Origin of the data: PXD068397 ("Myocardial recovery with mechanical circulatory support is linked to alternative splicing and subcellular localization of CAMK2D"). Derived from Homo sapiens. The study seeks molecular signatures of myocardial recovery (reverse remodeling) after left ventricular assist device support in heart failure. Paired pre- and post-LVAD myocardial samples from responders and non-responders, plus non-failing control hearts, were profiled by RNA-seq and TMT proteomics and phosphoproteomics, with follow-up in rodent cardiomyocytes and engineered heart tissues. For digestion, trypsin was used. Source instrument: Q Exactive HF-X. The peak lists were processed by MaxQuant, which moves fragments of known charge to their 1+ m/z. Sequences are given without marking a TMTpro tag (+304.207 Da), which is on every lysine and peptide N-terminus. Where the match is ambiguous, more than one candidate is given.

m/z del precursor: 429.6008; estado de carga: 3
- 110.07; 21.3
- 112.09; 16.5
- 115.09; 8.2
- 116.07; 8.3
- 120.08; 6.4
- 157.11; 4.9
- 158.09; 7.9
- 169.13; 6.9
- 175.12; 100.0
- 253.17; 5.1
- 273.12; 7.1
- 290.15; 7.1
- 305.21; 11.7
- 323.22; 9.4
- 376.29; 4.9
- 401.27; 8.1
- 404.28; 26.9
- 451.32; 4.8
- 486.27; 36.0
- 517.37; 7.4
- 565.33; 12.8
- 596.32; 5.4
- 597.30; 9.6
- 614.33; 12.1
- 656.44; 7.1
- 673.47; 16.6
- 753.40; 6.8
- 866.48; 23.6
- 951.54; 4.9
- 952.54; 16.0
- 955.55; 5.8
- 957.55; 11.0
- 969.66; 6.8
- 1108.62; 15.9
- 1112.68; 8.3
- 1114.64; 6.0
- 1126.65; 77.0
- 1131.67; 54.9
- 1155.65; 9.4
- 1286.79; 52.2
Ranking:
  VLRQPVDR (99%)
Calculated mass: 1285.7791 Da; Error: +1.1 ppm; Share of listed intensity explained: 57%; Cleavages seen: 6 of 7; From protein: Amine oxidase [flavin-containing] B (MAOB, P27338); Observed mass: 1285.781 Da
Peak identities:
112.09  immonium R-NH3
157.11  y1-H2O
158.09  y1-NH3
175.12  y1
273.12  y2-NH3
290.15  y2
305.21  cleaved tag
376.29  a1
401.27  b4++
404.28  b1
486.27  y4
517.37  b2
596.32  y5-H2O
597.30  y5-NH3
614.33  y5
656.44  b3-NH3
673.47  b3
753.40  y6-NH3
866.48  y7-NH3
1112.68  b7
1286.79  prec